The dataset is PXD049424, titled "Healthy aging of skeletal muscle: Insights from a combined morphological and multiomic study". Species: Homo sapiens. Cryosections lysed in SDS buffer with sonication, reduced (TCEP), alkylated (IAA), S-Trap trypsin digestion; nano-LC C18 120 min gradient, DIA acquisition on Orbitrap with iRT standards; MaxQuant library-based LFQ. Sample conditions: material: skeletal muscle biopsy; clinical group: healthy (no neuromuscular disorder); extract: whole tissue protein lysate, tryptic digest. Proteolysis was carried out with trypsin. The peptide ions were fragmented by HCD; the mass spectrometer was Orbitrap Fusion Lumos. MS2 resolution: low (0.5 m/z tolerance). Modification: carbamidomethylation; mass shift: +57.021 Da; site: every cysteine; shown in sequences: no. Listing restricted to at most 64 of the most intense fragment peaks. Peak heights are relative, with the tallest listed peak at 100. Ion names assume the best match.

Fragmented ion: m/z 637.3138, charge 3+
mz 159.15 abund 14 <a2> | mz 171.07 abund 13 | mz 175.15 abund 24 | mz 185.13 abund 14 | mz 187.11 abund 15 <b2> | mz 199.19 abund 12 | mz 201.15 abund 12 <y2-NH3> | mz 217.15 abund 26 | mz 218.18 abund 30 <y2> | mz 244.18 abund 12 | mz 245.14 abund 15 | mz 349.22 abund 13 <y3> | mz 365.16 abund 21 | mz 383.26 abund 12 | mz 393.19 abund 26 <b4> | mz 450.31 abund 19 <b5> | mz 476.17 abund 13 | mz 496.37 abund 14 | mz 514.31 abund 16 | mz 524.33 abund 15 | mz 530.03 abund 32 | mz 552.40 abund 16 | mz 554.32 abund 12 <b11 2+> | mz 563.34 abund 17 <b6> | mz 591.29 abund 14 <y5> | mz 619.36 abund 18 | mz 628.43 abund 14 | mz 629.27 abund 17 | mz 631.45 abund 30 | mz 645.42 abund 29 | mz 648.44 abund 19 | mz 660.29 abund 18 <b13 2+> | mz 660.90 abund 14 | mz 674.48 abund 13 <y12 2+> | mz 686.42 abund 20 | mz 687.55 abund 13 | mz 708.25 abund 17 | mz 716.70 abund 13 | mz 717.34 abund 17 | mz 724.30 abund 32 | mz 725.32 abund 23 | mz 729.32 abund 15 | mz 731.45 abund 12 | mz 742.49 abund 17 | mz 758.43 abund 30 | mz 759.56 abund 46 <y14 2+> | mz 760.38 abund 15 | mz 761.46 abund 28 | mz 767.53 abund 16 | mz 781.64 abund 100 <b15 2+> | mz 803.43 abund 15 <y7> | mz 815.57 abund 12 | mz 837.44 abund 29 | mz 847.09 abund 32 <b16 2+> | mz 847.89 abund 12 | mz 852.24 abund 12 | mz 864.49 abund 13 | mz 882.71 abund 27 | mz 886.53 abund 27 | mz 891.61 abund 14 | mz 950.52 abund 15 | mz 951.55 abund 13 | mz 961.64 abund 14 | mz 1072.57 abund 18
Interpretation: EGS(-h2o)HGLSMLGRPDIEMAK
Match probability: 65%
Not ruled out: E(-h2o)GSHGLSMLGRPDIEMAK, 20%
Too few site-determining ions to place the modification firmly.